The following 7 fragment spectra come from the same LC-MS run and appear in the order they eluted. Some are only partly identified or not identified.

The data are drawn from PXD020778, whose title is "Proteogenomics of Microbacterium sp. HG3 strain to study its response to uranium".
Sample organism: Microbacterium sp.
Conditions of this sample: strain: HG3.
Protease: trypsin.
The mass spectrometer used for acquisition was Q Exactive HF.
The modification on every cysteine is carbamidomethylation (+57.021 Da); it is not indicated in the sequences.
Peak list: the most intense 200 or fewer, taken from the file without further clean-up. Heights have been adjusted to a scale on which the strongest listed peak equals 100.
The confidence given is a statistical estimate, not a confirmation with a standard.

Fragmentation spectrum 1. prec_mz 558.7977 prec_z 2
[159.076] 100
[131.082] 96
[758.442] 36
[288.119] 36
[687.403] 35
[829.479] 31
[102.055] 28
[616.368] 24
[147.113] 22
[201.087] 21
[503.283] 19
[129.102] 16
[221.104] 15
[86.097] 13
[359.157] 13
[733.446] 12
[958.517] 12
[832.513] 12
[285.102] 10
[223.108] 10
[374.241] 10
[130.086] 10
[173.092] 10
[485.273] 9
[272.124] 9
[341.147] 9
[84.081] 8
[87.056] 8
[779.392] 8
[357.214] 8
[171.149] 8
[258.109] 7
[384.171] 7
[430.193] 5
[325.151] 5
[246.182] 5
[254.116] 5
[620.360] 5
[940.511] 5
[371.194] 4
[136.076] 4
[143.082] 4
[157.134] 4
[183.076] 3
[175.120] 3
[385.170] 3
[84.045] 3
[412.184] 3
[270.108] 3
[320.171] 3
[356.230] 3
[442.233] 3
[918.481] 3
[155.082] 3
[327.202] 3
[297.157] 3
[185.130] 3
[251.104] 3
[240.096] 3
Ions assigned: 147.113 = y1 +K; 246.182 = y2 +V; 374.241 = y3 +Q; 503.283 = y4 +E; 616.368 = y5 +I; 687.403 = y6 +A; 758.442 = y7 +A; 829.479 = y8 +A; 958.517 = y9 +E; 159.076 = b2 +SA; 288.119 = b3 +E; 359.157 = b4 +A; 430.193 = b5 +A; 129.102 = y1-H2O; 130.086 = y1-NH3; 356.230 = y3-H2O; 357.214 = y3-NH3; 485.273 = y4-H2O; 940.511 = y9-H2O; 270.108 = b3-H2O; 341.147 = b4-H2O; 412.184 = b5-H2O; 131.082 = a2; 143.082 = AA internal; 157.134 = AI-CO internal; 173.092 = AE-CO internal; 183.076 = AE-H2O internal; 185.130 = AI internal; 201.087 = AE internal; 240.096 = EQ-H2O internal; 254.116 = AEA-H2O internal; 258.109 = EQ internal; 272.124 = AEA internal; 327.202 = AAAI internal; 371.194 = IEQ internal; 442.233 = AIEQ internal; 84.045 = immonium E-H2O; 84.081 = immonium K-NH3; 86.097 = immonium L/I; 102.055 = immonium E
Plausible peptides:
- SAEAAAIEQVK 99%
Intensity explained: 84% | Order taken from the database: S1-A2
Likely also present: M[Oxidation]HVLSVSSLK (2+, m/z 558.81): 285.102 = b2; 384.171 = b3; 620.360 = y6; 733.446 = y7; 832.513 = y8

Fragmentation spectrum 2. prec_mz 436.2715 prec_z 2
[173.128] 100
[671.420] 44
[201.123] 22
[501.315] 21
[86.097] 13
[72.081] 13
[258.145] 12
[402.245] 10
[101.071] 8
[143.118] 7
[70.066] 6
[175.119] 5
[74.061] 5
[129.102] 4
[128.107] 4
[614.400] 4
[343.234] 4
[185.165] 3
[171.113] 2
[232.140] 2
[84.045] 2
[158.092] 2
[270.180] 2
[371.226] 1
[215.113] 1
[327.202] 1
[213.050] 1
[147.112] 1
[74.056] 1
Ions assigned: 175.119 = y1 +R; 232.140 = y2 +G; 402.245 = y4 +GL; 501.315 = y5 +V; 614.400 = y6 +I; 671.420 = y7 +G; 201.123 = b2 +TV; 258.145 = b3 +G; 371.226 = b4 +I; 158.092 = y1-NH3; 215.113 = y2-NH3; 74.061 = a1; 173.128 = a2; 343.234 = a4; 143.118 = GI-CO internal; 171.113 = GI internal; 270.180 = VGI internal; 327.202 = GIVG internal; 72.081 = immonium V; 86.097 = immonium L/I
Plausible peptides:
- TVGIVGLGR 99%
Intensity explained: 90% | Order taken from the database: T1-V2, G6-L7

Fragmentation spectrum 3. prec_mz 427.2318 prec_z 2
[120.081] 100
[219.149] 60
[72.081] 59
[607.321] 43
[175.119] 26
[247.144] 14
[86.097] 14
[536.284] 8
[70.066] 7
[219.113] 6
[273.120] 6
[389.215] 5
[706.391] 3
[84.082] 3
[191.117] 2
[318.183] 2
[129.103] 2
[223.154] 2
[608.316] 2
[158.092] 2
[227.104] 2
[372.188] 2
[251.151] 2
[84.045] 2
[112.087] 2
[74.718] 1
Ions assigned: 175.119 = y1 +R; 389.215 = y3 +VD; 536.284 = y4 +F; 607.321 = y5 +A; 706.391 = y6 +V; 247.144 = b2 +FV; 318.183 = b3 +A; 158.092 = y1-NH3; 273.120 = y2-NH3; 372.188 = y3-NH3; 219.149 = a2; 191.117 = AF-CO internal; 219.113 = AF internal; 72.081 = immonium V; 112.087 = immonium R-NH3; 120.081 = immonium F
Plausible peptides:
- FVAFVDR 99%
Intensity explained: 91% | Order taken from the database: V5-D6

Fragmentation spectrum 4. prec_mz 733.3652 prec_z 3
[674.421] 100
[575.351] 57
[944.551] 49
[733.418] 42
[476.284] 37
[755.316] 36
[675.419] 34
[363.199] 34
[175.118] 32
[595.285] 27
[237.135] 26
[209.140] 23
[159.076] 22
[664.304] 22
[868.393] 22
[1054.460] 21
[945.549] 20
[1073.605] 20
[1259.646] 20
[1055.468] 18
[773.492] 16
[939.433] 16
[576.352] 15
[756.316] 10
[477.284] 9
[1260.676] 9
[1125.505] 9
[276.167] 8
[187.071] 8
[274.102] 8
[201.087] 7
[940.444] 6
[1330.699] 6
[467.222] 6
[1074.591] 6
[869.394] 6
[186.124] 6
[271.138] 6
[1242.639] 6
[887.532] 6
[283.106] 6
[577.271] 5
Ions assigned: 175.118 = y1 +R; 276.167 = y2 +T; 363.199 = y3 +S; 476.284 = y4 +I; 575.351 = y5 +V; 674.421 = y6 +V; 773.492 = y7 +V; 887.532 = y8 +N; 944.551 = y9 +G; 1073.605 = y10 +E; 1259.646 = y12 +DA; 1330.699 = y13 +A; 237.135 = b2 +HV; 467.222 = b4 +ET; 595.285 = b5 +Q; 755.316 = b6 +C; 868.393 = b7 +L; 939.433 = b8 +A; 1054.460 = b9 +D; 1125.505 = b10 +A; 1242.639 = y12-NH3; 577.271 = b5-H2O; 209.140 = a2; 159.076 = AD-CO internal; 187.071 = AD internal; 201.087 = AE internal; 271.138 = GNV internal; 477.284 = y4 iso1; 576.352 = y5 iso1; 675.419 = y6 iso1; 756.316 = b6 iso1; 869.394 = b7 iso1; 940.444 = b8 iso1; 945.549 = y9 iso1; 1055.468 = b9 iso1
Plausible peptides:
- HVETQCLADAEGNVVVISTR 99%
Intensity explained: 88% | Order taken from the database: H1-V2, E3-T4

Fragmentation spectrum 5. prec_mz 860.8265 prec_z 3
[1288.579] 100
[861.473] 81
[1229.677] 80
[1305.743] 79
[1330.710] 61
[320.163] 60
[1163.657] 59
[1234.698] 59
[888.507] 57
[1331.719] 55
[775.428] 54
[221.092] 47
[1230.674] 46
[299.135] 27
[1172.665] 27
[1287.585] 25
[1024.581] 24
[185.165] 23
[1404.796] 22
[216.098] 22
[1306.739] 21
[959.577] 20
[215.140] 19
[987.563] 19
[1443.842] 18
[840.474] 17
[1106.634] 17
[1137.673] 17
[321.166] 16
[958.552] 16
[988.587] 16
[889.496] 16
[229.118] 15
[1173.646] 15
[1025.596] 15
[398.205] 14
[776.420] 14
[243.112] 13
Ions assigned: 775.428 = y7; 888.507 = y8 +I; 987.563 = y9 +V; 1172.665 = y11 +GQ; 1229.677 = y12 +G; 1330.710 = y13 +T; 840.474 = b7; 1024.581 = b9 +IA; 1137.673 = b10 +I; 216.098 = TGG internal; 243.112 = GGQ internal; 1230.674 = y12 iso1; 1331.719 = y13 iso1
Plausible peptides:
- RKAQLQDIAILTGGQVITEEVGLK 90%
Intensity explained: 38% | Order taken from the database: R1-D7, I8-A9, G14-Q15, T18-K24

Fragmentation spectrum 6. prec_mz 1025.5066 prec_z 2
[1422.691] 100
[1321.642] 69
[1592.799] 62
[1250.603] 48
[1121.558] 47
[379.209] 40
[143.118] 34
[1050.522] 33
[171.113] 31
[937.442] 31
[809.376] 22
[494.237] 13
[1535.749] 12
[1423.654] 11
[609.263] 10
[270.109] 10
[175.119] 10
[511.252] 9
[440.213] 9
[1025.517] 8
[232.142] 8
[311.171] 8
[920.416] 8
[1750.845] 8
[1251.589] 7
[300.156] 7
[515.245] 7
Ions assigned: 175.119 = y1 +R; 232.142 = y2 +G; 379.209 = y3 +F; 494.237 = y4 +D; 609.263 = y5 +D; 809.376 = y7 +TV; 937.442 = y8 +Q; 1050.522 = y9 +I; 1121.558 = y10 +A; 1250.603 = y11 +E; 1321.642 = y12 +A; 1422.691 = y13 +T; 1535.749 = y14 +L; 1592.799 = y15 +G; 1750.845 = y17 +SA; 171.113 = b2 +AV; 300.156 = b3 +E; 515.245 = b6 +SAG; 920.416 = y8-NH3; 440.213 = b5-H2O; 143.118 = a2
Plausible peptides:
- AVESAGLTAEAIQTVDDFGR 99%
Intensity explained: 92% | Order taken from the database: A1-V2, S4-A5, T14-V15

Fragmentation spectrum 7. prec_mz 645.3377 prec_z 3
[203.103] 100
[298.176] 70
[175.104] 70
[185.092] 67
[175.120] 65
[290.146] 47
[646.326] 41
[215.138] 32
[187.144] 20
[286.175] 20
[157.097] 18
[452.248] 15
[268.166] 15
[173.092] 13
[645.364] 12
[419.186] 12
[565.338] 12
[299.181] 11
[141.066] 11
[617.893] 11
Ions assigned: 175.120 = y1 +R; 290.146 = y2 +D; 419.186 = y3 +E; 203.103 = b2 +TT; 185.092 = b2-H2O; 298.176 = b3-H2O; 173.092 = TA internal; 187.144 = TI-CO internal; 215.138 = TI internal; 268.166 = ITA-H2O internal; 286.175 = ITA internal; 299.181 = b3-H2O iso1
Plausible peptides:
- TTITALLGM[Oxidation]ALADAREDR 60%